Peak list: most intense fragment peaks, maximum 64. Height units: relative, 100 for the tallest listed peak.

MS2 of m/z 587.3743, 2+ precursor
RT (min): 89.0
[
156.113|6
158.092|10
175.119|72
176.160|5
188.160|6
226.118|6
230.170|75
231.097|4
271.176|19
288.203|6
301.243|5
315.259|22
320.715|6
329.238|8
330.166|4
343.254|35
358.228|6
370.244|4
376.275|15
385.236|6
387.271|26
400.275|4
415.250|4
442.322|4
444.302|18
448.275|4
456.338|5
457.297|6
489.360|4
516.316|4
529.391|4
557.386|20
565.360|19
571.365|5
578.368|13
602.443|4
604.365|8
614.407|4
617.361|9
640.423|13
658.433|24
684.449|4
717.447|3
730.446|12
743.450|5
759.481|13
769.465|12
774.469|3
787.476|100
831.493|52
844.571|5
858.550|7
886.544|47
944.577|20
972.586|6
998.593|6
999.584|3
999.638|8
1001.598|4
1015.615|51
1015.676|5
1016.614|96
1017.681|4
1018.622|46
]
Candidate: [+229.1629]-LTLTEVLR
ID confidence: 0.99
Modified residues: a TMT 6/10/11-plex tag on the N-terminus
Chemical formula: C50[13C]4H97N12[15N]O15
Precursor error: +0.8 ppm
Explained intensity: 61%
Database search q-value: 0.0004
Species: Drosophila melanogaster
Stretches of unproven order: none
Marked peaks: y1-NH3 158.092 | y1 175.119 | tag ion 230.170 | internal TE 231.097 | y2-NH3 271.176 | y2 288.203 | a1 315.259 | internal TEV 330.166 | b1 343.254 | y3-NH3 370.244 | y3 387.271 | b2 444.302 | y4 516.316 | a3 529.391 | b3 557.386 | prec-H2O²⁺ 578.368 | y5 617.361 | b4-H2O 640.423 | b4 658.433 | y6 730.446 | a5 759.481 | b5-H2O 769.465 | b5 787.476 | y7 831.493 | a6 858.550 | b6 886.544

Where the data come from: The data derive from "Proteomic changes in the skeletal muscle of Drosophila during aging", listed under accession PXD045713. Sample organism: Drosophila melanogaster. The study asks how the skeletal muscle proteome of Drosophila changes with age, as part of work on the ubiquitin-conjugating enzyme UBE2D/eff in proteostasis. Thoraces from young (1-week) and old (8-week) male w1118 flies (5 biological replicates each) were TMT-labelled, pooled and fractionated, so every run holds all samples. Sample details: run type: fraction series; strain: w1118; material: thorax (skeletal muscle), male; mixed conditions: age 1 week and 8 weeks; fraction: 6. The digestion used trypsin. Data were collected with HCD fragmentation on Orbitrap Fusion.